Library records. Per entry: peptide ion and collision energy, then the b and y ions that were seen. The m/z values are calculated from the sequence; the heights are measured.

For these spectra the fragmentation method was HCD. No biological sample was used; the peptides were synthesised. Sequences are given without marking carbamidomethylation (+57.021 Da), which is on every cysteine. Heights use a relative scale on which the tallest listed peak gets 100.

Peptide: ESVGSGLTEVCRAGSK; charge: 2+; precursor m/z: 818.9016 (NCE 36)
```text
(217.0819, 24%) b2
(518.3045, 15%) y5
(661.3301, 14%) y13++
(678.3351, 22%) y6
(754.3803, 17%) y15++
(777.4036, 23%) y7
(906.4462, 45%) y8
(1007.4938, 100%) y9
(1120.5779, 14%) y10
(1177.5994, 50%) y11
(1264.6315, 21%) y12
(1321.6528, 57%) y13
```

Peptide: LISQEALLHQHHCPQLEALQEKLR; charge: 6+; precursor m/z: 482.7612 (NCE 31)
```text
(175.1190, 28%) y1
(227.1754, 68%) b2
(288.2030, 24%) y2
(314.2074, 10%) b3
(337.2032, 24%) y5++
(393.7452, 36%) y6++
(416.2980, 35%) y3
(429.2638, 100%) y7++
(442.2576, 25%) y11+++
(442.2660, 25%) b4
(493.7851, 59%) y8++
(541.2875, 18%) y13+++
(545.3406, 77%) y4
(550.3271, 27%) y9++
(571.3086, 28%) b5
(598.3019, 14%) b15+++
(642.3457, 8%) b6
(662.8828, 46%) y11++
(673.3992, 84%) y5
(675.3463, 31%) y16+++
(713.0410, 14%) y17+++
(742.8981, 15%) y12++
(786.4832, 16%) y6
(857.5203, 26%) y7
(986.5629, 14%) y8
(1099.6470, 10%) y9
```

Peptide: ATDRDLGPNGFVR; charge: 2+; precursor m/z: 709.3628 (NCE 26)
```text
(175.1190, 40%) y1
(559.2471, 49%) b5
(565.8069, 100%) y10++
(623.3204, 12%) y11++
(729.3526, 18%) b7
(746.3944, 28%) y7
(859.4785, 55%) y8
(940.4483, 9%) b9
(974.5054, 14%) y9
(1243.6066, 11%) b12
```

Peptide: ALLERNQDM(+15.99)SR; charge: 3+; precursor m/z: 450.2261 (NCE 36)
```text
(175.1190, 36%) y1
(185.1284, 42%) b2
(262.1510, 22%) y2
(298.2125, 2%) b3
(409.1864, 24%) y3
(461.7116, 14%) y7++
(524.2133, 8%) y4
(526.2329, 32%) y8++
(582.7750, 100%) y9++
(639.3170, 7%) y10++
(652.2719, 3%) y5
(766.3148, 7%) y6
```

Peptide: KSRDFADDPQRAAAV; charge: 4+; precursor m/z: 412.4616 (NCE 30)
```text
(118.0863, 100%) y1
(189.1234, 30%) y2
(244.1348, 10%) b4++
(317.6690, 6%) b5++
(353.1876, 24%) b6++
(356.7086, 12%) y7++
(410.7010, 35%) b7++
(439.5496, 59%) b11+++
(463.2286, 100%) b12+++
(468.2145, 91%) b8++
(477.9040, 15%) y13+++
(486.9077, 97%) b13+++
(510.5867, 20%) b14+++
(615.3573, 10%) y6
(658.8207, 14%) b11++
(694.3393, 46%) b12++
(705.3679, 6%) b6
(716.3524, 29%) y13++
(729.8578, 93%) b13++
(820.3948, 15%) b7
(935.4218, 37%) b8
```

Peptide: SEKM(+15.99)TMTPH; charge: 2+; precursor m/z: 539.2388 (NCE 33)
```text
(156.0768, 72%) y1
(217.0819, 21%) b2
(253.1295, 100%) y2
(345.1768, 8%) b3
(354.1772, 10%) y3
(431.2015, 17%) y7++
(485.2177, 7%) y4
(586.2654, 9%) y5
(733.3008, 21%) y6
(861.3958, 11%) y7
```

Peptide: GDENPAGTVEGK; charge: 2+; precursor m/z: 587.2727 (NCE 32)
```text
(147.1128, 2%) y1
(173.0557, 22%) b2
(204.1343, 15%) y2
(302.0983, 11%) b3
(333.1768, 11%) y3
(379.7058, 33%) y8++
(416.1412, 6%) b4
(432.2453, 9%) y4
(436.7273, 3%) y9++
(501.2485, 1%) y10++
(513.1940, 1%) b5
(533.2930, 6%) y5
(584.2311, 1%) b6
(590.3144, 29%) y6
(641.2526, 1%) b7
(661.3515, 17%) y7
(742.3002, 1%) b8
(758.4043, 100%) y8
(841.3687, 1%) b9
(872.4472, 10%) y9
(970.4113, 1%) b10
(1001.4898, 2%) y10
```

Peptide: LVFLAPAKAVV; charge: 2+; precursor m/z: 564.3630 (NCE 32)
```text
(118.0863, 12%) y1
(213.1598, 90%) b2
(217.1547, 5%) y2
(292.6920, 12%) y6++
(328.2105, 4%) y7++
(360.2282, 62%) b3
(416.2867, 16%) y4
(456.2893, 2%) b9++
(458.2867, 1%) y9++
(473.3122, 8%) b4
(487.3239, 4%) y5
(544.3494, 6%) b5
(584.3766, 100%) y6
(655.4138, 70%) y7
(712.4392, 1%) b7
(768.4978, 18%) y8
(840.5342, 2%) b8
(911.5713, 26%) b9
(915.5662, 34%) y9
(1010.6397, 7%) b10
(1014.6346, 1%) y10
```

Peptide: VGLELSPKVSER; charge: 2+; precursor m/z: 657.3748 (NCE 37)
```text
(157.0972, 11%) b2
(175.1190, 23%) y1
(270.1812, 20%) b3
(358.2085, 14%) y6++
(391.1936, 12%) y3
(399.2238, 15%) b4
(401.7245, 13%) y7++
(458.2665, 5%) y8++
(490.2620, 11%) y4
(512.3079, 1%) b5
(522.7878, 10%) y9++
(570.3190, 1%) b11++
(579.3299, 4%) y10++
(599.3399, 2%) b6
(607.8406, 16%) y11++
(618.3569, 9%) y5
(715.4097, 100%) y6
(802.4418, 90%) y7
(915.5258, 53%) y8
(1044.5684, 35%) y9
(1157.6525, 5%) y10
(1214.6740, 7%) y11
```

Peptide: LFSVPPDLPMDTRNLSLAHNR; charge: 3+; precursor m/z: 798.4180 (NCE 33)
```text
(175.1190, 62%) y1
(261.1598, 32%) b2
(348.1918, 18%) b3
(591.3286, 57%) y10++
(762.8886, 43%) y13++
(819.4307, 69%) y14++
(876.9442, 20%) y15++
(925.4705, 48%) y16++
(973.9969, 100%) y17++
(1067.0471, 26%) y19++
(1097.5699, 16%) b10
(1212.5969, 17%) b11
```

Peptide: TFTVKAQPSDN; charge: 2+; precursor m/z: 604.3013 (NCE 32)
```text
(133.0608, 41%) y1
(248.0877, 20%) y2
(249.1234, 58%) b2
(350.1711, 20%) b3
(432.1725, 100%) y4
(759.3632, 17%) y7
(776.4301, 28%) b7
(959.4792, 89%) y9
```